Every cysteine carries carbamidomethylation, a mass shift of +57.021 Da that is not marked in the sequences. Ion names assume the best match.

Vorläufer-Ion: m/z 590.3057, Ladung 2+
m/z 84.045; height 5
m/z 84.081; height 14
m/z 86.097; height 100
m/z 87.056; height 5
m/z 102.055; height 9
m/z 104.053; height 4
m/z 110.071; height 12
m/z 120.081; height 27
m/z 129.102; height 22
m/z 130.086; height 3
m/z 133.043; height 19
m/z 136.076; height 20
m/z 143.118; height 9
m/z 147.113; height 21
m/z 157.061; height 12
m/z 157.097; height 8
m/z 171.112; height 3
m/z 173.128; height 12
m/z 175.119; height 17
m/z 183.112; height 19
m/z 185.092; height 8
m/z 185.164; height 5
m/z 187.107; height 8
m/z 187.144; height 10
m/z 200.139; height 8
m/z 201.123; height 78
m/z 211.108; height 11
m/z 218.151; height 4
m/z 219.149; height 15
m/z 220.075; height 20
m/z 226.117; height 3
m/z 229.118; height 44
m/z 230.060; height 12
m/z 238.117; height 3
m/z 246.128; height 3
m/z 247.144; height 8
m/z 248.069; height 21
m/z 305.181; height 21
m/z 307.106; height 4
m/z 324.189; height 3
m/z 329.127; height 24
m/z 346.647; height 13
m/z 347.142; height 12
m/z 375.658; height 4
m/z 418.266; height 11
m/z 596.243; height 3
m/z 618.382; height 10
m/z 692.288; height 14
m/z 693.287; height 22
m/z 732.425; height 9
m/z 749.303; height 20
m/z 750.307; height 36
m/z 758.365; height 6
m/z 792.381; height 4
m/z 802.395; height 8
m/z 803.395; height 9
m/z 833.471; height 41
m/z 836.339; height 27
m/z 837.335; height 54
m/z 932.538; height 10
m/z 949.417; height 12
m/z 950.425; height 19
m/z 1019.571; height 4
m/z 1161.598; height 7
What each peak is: 147.113 is y1 | 218.151 is y2 | 305.181 is y3 | 418.266 is y4 | 618.382 is y6 | 732.425 is y7 | 833.471 is y8 | 932.538 is y9 | 1019.571 is y10 | 248.069 is b2 | 347.142 is b3 | 129.102 is y1-18 | 130.086 is y1-17 | 200.139 is y2-18 | 201.123 is y2-17 | 230.060 is b2-18 | 329.127 is b3-18 | 133.043 is a1 | 220.075 is a2 | 187.107 is internal SV | 84.081 is imm K-17 | 86.097 is imm L/I | 87.056 is imm N
Peptide call: CSVTNSIISAK, confident
Mods: only the fixed ones
Elemental formula: C48H86N14O18S
Mass error: +0.3 ppm
Matched intensity: 47%
Backbone bonds with an ion: 9 of 10
Taxon: Nematostella vectensis

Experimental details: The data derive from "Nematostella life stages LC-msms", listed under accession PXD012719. Species of origin: Nematostella vectensis. Protein cleavage by trypsin. MS instrument: Q Exactive. Processing: isotope clusters collapsed and converted to charge 1; other peaks left as measured.